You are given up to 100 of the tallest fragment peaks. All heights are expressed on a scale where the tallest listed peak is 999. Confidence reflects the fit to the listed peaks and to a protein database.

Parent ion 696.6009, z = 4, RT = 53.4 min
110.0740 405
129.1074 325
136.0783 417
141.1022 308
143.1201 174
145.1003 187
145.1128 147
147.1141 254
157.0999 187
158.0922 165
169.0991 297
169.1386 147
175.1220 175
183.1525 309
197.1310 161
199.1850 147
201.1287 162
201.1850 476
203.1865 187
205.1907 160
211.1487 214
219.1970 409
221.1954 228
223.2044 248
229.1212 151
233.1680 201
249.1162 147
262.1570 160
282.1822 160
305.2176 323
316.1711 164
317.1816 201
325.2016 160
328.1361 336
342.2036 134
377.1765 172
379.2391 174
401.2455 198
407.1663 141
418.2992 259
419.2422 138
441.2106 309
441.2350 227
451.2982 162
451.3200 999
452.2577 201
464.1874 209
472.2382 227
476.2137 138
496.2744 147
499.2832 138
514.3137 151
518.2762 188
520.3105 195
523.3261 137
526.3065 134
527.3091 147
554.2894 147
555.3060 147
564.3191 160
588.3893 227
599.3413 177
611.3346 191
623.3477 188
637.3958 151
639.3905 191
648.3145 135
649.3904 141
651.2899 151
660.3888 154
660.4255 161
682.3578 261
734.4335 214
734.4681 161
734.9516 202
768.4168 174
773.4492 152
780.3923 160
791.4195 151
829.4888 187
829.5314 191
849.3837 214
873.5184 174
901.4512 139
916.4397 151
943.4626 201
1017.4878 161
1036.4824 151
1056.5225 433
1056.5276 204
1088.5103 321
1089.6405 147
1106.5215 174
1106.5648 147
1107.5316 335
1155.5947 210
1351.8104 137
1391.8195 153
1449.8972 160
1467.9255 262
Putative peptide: (+304.21)-HGWEELVYYTVPLIQEMESR
Confidence in the match: 0.90
Theoretical neutral mass: 2782.3943 Da
Bonds covered: 5 of 19
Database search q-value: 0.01
From protein: NIPSNAP domain-containing protein (NIPSNAP2, A0ABI7XNY6)
Taxon: Felis catus
Residues whose order the peaks leave open: H1-G2, W3-E5, Y8-S19
Annotation: imm(H) at 110.0740 | imm(Y) at 136.0783 | y1-NH3 at 158.0922 | y1 at 175.1220 | b5^2+ at 472.2382 | b2 at 499.2832 | b5 at 943.4626 | b6 at 1056.5276 | b7 at 1155.5947

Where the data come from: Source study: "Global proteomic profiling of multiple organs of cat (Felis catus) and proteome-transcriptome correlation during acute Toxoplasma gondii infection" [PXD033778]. The sample was taken from Felis catus. Sample conditions: time: 7 days post-infection. Peptides were generated by digestion with trypsin. MS instrument: TripleTOF 5600.